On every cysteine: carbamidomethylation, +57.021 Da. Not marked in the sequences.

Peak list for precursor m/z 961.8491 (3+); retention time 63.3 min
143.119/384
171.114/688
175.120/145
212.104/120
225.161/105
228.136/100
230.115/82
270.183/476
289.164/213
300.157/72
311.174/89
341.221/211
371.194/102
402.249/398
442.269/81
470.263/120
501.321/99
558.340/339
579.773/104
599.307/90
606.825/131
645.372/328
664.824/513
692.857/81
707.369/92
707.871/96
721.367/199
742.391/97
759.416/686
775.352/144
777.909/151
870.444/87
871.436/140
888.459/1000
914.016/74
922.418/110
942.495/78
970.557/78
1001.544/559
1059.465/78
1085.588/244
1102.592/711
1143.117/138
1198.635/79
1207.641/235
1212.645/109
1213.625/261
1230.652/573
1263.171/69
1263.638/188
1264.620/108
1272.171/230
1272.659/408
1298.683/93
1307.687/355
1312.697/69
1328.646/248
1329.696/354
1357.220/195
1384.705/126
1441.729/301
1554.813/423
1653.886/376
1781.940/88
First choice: AVVAEEDTELRDLLVQTLENSGVLNR
Match confidence: very high
Lower-ranked matches: none found
Formula: C122H207N35O45 | Bond coverage: 22 of 25 | Precursor neutral mass: 2882.525 Da | Order not fixed by the main ion series: A1-V2, D7-E9
Peak identities: 143.119 (a2) | 171.114 (b2) | 175.120 (y1) | 212.104 (internal-QT-H2O) | 228.136 (internal-VQ) | 230.115 (internal-QT) | 270.183 (b3) | 289.164 (y2) | 300.157 (internal-VAE) | 341.221 (b4) | 402.249 (y3) | 442.269 (a5) | 470.263 (b5) | 501.321 (y4) | 558.340 (y5) | 599.307 (b6) | 606.825 (y11-H2O++) | 645.372 (y6) | 664.824 (b12++) | 721.367 (b13++) | 742.391 (y7-NH3) | 759.416 (y7) | 777.909 (b14++) | 870.444 (y8-H2O) | 871.436 (y8-NH3) | 888.459 (y8) | 914.016 (y16++) | 970.557 (y17++) | 1001.544 (y9) | 1102.592 (y10) | 1143.117 (y20++) | 1198.635 (y21-H2O++) | 1207.641 (y21++) | 1212.645 (y11-H2O) | 1213.625 (b11) | 1230.652 (y11) | 1263.638 (y22-NH3++) | 1272.171 (y22++) | 1298.683 (y23-H2O++) | 1307.687 (y23++) | 1312.697 (y12-NH3) | 1328.646 (b12) | 1357.220 (y24++) | 1441.729 (b13) | 1554.813 (b14) | 1653.886 (b15) | 1781.940 (b16)

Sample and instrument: This sample is of Homo sapiens origin. Fragmentation = HCD.